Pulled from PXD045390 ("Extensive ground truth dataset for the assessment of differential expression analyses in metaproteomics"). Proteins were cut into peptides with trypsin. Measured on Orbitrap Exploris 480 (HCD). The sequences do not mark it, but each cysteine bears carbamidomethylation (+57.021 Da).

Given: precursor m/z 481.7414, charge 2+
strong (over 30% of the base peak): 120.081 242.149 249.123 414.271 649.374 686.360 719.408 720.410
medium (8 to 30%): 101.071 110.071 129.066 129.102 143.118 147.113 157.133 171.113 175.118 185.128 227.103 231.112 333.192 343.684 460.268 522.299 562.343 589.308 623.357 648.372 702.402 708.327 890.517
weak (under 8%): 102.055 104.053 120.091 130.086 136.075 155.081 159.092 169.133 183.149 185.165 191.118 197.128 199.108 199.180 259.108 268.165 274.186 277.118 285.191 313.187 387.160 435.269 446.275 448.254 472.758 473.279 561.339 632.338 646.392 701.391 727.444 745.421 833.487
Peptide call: EFPEWVR
Probability: 95%
Other candidates: none close
Calculated mass: 961.4658 Da
Matched intensity: 28%
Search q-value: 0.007
Neutral mass: 961.468 Da
Order not fixed by the main ion series: E1-F2
Ions assigned:
* 102.055 = a1
* 120.081 = immonium F
* 159.092 = immonium W
* 175.118 = y1
* 249.123 = a2
* 259.108 = b2-H2O
* 274.186 = y2
* 277.118 = b2
* 343.684 = y5^2
* 460.268 = y3
* 589.308 = y4
* 686.360 = y5
Likely co-fragmented peptide: AGLASFPGLK, 2+, precursor 480.78. Ions: b2 129.066, y1 147.113, b3 242.149, b4 313.187, y4 414.271, y5 561.339, y6 648.372, y7 719.408